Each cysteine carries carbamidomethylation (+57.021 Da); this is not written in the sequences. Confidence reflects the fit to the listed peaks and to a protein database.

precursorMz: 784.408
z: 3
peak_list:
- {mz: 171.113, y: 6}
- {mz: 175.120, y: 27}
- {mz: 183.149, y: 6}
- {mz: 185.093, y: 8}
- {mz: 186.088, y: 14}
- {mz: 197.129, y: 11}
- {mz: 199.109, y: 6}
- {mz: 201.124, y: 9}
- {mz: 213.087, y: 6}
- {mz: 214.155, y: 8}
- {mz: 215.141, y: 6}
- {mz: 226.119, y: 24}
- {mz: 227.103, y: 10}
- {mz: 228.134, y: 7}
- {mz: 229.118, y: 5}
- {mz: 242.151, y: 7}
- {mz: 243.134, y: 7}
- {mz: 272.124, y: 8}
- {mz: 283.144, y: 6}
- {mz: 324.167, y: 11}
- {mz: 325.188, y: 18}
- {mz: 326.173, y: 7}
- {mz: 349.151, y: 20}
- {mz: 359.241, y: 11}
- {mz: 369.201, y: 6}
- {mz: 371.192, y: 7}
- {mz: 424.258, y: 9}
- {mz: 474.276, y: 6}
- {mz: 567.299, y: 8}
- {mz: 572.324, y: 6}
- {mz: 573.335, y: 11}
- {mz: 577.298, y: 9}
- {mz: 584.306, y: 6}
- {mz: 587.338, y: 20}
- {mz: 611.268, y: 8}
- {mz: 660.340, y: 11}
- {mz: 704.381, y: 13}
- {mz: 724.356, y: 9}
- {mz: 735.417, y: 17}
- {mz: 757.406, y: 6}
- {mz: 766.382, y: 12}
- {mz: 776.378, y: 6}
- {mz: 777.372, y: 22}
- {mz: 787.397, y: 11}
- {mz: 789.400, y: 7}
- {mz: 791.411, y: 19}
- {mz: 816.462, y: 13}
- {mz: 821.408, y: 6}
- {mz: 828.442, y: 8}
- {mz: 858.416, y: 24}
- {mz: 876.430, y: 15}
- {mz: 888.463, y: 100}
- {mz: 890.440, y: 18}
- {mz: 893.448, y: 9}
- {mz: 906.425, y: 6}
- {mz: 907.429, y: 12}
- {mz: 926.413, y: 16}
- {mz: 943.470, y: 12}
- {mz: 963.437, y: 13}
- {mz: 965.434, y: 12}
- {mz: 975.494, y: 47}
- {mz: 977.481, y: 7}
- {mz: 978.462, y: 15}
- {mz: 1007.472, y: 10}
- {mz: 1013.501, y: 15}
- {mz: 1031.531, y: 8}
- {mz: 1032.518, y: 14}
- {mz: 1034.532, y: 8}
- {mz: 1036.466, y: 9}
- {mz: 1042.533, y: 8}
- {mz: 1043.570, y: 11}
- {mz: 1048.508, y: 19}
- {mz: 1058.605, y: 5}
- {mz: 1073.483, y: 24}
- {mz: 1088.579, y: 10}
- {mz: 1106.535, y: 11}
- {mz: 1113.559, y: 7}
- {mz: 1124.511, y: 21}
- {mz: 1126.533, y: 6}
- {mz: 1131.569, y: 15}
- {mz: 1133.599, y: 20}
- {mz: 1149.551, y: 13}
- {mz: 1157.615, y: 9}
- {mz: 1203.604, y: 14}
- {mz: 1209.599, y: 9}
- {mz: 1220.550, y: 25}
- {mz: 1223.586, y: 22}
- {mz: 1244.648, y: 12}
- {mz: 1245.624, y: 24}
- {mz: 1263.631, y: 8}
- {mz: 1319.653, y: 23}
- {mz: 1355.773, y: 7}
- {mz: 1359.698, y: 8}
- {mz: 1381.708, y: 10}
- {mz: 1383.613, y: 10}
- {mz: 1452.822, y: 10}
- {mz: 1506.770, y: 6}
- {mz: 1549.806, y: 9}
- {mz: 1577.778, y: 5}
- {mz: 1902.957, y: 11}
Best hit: QLADAGHTVVGVDLSPSMVDLAR
Confidence: 0.99
Molecular formula: C100H167N29O34S | Backbone bonds with an ion: 12 of 22 | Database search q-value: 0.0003 | From protein: Magnesium-protoporphyrin O-methyltransferase (bchM2, A0ABY3Z009) | Organism: Streptomyces rimosus | Measured neutral mass: 2350.202 Da | Residues the ladder does not order: Q1-L2, A3-V9, G11-V12, V19-D20, L21-A22
Peaks accounted for:
y1: 175.120
y3: 359.241
y5: 573.335
y6: 704.381
y7: 791.411
y8: 888.463
y9: 975.494
y10: 1088.579
y11: 1203.604
y13: 1359.698
b2: 242.151
b9: 893.448
b13: 1263.631
b8-H2O: 776.378
b9-NH3: 876.430
b11-H2O: 1031.531
b11-NH3: 1032.518
b12-NH3: 1131.569
b13-H2O: 1245.624
a2: 214.155
int. GVD: 272.124
int. LADA: 371.192

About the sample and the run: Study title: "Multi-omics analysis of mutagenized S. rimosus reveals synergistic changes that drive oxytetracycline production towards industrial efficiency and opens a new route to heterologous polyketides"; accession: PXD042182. Taxon: Streptomyces rimosus subsp. rimosus. Sample details: material: cells. Protease used: trypsin. Instrument: Q Exactive HF. Fragments with a clear isotope pattern were recalculated as singly charged ions.